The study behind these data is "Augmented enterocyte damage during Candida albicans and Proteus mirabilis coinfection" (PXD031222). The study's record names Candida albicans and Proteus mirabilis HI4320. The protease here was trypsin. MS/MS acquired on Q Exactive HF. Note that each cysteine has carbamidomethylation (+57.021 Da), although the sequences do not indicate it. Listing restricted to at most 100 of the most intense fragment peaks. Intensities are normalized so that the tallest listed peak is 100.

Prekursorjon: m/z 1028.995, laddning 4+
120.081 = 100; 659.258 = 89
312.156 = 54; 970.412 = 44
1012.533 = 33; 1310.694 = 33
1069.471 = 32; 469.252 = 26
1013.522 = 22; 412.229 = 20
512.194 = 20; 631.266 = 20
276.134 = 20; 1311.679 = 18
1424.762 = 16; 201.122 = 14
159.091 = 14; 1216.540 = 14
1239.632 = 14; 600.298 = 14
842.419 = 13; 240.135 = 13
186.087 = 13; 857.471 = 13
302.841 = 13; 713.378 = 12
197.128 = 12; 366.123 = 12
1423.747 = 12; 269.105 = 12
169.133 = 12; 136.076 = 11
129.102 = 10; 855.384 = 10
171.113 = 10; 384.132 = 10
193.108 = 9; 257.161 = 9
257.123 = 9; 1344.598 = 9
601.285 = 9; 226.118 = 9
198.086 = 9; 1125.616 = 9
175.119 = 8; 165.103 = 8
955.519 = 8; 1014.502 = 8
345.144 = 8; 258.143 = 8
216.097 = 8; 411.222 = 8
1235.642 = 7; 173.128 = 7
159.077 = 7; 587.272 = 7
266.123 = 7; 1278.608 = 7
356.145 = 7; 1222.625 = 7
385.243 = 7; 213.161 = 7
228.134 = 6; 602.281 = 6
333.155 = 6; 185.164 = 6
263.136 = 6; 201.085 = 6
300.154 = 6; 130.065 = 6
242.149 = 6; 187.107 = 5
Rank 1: HMDQFPVDVFQGGAGTSLNMNTNEVIANIGLELMGHQK
Probability correct: 99%
PTMs: none
Protein: Aspartate ammonia-lyase (aspA, B4EXE5)
Position in protein: 89-126
Neutral mass: 4111.951 Da
Order not shown by the fragments: H1-M2, P6-V7, G12-V25, H36-K38
Annotation: immonium F = 120.081; y1-H2O+ = 129.102; internal GT = 159.077; internal PV-CO = 169.133; internal IG = 171.113; internal SL-CO = 173.128; internal VI-CO = 185.164; internal QG = 186.087; internal PV = 197.128; internal NT-H2O = 198.086; internal SL = 201.122; internal VI = 213.161; internal NT = 216.097; internal LN = 228.134; y2-H2O+ = 257.161; y2-NH3+ = 258.143; internal HQ = 266.123; b2+ = 269.105; internal QF = 276.134; internal GLE = 300.154; internal PVD = 312.156; internal FQG = 333.155; a3+ = 356.145; b3-H2O+ = 366.123; b3+ = 384.132; internal PVDV = 411.222; y3+ = 412.229; y4+ = 469.252; b4+ = 512.194; y5+ = 600.298; a5+ = 631.266; b5+ = 659.258; y6+ = 713.378; y7+ = 842.419; b7+ = 855.384; y8+ = 955.519; b8+ = 970.412; y9+ = 1012.533; b9+ = 1069.471; y10+ = 1125.616; b10+ = 1216.540; y11-NH3+ = 1222.625; y11+ = 1239.632; y12+ = 1310.694; b11+ = 1344.598; y13+ = 1423.747; y13+ isotope = 1424.762